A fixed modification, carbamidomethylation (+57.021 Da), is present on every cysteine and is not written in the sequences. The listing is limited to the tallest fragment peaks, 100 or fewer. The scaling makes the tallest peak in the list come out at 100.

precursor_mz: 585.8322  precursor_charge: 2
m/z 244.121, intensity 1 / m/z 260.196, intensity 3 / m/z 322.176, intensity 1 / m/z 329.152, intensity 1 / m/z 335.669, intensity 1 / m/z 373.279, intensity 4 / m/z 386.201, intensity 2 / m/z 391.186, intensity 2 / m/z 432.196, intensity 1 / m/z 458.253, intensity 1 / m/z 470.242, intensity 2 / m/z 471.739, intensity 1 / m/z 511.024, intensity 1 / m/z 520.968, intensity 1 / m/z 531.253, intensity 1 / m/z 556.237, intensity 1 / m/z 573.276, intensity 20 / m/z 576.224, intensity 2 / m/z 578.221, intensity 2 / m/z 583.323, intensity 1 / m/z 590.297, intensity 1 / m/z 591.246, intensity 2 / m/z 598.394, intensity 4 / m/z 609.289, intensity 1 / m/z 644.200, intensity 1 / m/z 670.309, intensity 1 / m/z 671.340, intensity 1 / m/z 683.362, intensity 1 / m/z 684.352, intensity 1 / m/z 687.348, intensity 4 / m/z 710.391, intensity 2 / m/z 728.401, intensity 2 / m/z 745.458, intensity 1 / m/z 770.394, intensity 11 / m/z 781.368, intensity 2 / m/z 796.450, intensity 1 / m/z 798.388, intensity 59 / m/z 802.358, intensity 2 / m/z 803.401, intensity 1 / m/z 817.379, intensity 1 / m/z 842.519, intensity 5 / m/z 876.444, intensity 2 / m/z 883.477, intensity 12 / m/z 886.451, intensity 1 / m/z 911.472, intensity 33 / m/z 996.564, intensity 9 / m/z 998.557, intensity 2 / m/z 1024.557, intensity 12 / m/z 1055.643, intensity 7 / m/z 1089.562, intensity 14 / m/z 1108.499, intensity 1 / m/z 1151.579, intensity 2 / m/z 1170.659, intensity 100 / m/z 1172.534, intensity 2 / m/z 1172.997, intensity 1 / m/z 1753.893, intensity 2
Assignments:
y2 +IK 260.196
y3 +I 373.279
y5 +PQ 598.394
y6 +F 745.458
y7 +P 842.519
y9 +GR 1055.643
b5 573.276
b6++ +P 335.669
b7 +Q 798.388
b8 +I 911.472
b9 +I 1024.557
b7-NH3 781.368
b7-NH3++ 391.186
a7 770.394
a8 883.477
a9 996.564
precursor 1170.659
int. GRPF 458.253
int. PFPQ 470.242
int. PFPQI 583.323
Likeliest peptide: DGRPFPQIIK 0.99
Formula: C54H87N15O14 | Theoretical neutral mass: 1169.6557 Da | Precursor mass error: -5.0 ppm | Bond coverage: 8 of 9 | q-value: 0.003 | Measured neutral mass: 1169.650 Da | Order not shown by the fragments: G2-R3

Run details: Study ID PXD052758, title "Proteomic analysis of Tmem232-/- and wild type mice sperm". This sample is of Mus musculus origin. Conditions of this sample: material: sperm from caudal epididymis; time: 8 weeks old; multiplexed genotypes: Tmem232 knockout and wild type. Proteolytic enzyme: trypsin. Instrument | timsTOF Pro. Peaks come from MaxQuant's processed lists, in which most multiply charged fragments are given as 1+.